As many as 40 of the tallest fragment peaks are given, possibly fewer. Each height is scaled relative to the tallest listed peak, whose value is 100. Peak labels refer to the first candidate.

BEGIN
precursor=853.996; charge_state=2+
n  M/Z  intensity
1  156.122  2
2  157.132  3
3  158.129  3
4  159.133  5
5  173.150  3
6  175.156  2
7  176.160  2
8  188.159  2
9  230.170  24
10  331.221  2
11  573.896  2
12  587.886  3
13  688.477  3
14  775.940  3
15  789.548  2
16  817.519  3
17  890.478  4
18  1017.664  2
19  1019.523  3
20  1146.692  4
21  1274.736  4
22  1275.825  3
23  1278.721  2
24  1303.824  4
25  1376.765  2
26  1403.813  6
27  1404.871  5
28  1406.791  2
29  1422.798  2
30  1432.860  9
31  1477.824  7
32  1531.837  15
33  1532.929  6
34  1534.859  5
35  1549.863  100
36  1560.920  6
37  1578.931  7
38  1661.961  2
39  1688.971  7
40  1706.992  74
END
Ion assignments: 890.478 (y5); 1019.523 (y6 +E); 1376.765 (y7 +K(tmt)); 331.221 (b1 +(tmt)-T); 688.477 (b2 +K(tmt)); 817.519 (b3 +E); 587.886 (b4²⁺ +K(tmt)); 1303.824 (b5 +E); 1432.860 (b6 +E); 1560.920 (b7 +Q); 1275.825 (a5); 1404.871 (a6); 1532.929 (a7); 1706.992 (parent); 230.170 (cleaved tag)
Call: (tmt)-TK(tmt)EK(tmt)EEQQ
Estimated probability: 0.90
Lower-ranked matches: none
PTMs: a TMT 6/10/11-plex tag on the N-terminus, a TMT 6/10/11-plex tag on K2 and a TMT 6/10/11-plex tag on K4
Cleavages seen: 7 of 7
Source protein: NAD-dependent protein deacetylase sirtuin-2 (Sirt2, Q8VDQ8)
Taxon: Mus musculus
Precursor neutral mass: 1705.977 Da

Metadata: Origin (species): Mus musculus. Sample conditions: material: brain myelin; mixed conditions: wild type and FA2H knockout at 6, 13 and 17 months. Proteolytic enzyme: trypsin. Acquired on LTQ Orbitrap Velos. Peaks come from MaxQuant's processed lists, in which most multiply charged fragments are given as 1+.